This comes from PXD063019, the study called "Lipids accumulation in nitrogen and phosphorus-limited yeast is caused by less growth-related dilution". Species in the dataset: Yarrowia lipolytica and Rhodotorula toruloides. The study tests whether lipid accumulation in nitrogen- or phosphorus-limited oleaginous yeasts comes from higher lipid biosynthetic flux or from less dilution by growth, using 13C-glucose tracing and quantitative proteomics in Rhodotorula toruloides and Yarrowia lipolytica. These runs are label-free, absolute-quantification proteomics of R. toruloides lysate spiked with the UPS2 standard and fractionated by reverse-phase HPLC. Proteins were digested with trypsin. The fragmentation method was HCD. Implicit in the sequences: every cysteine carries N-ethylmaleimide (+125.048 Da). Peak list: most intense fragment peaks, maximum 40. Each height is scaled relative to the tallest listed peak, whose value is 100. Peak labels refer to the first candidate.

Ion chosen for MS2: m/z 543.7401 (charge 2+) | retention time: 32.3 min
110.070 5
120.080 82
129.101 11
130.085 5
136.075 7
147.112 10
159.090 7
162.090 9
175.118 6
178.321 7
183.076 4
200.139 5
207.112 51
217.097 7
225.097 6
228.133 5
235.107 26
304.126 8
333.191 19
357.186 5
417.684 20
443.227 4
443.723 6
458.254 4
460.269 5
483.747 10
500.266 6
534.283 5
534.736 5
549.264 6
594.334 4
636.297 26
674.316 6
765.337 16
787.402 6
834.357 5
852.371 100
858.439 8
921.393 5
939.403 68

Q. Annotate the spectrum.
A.
- 120.08: immonium F
- 129.10: y1-H2O
- 130.09: y1-NH3
- 147.11: y1
- 159.09: immonium W
- 207.11: a2
- 217.10: b2-H2O
- 235.11: b2
- 304.13: b3-H2O
- 333.19: y2
- 417.68: y7-H2O++
- 534.74: precursor-H2O++
- 549.26: y4
- 636.30: y5
- 765.34: y6
- 834.36: y7-H2O
- 852.37: y7
- 921.39: y8-H2O
- 939.40: y8

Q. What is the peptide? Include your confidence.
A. FSSESSEWK - 99%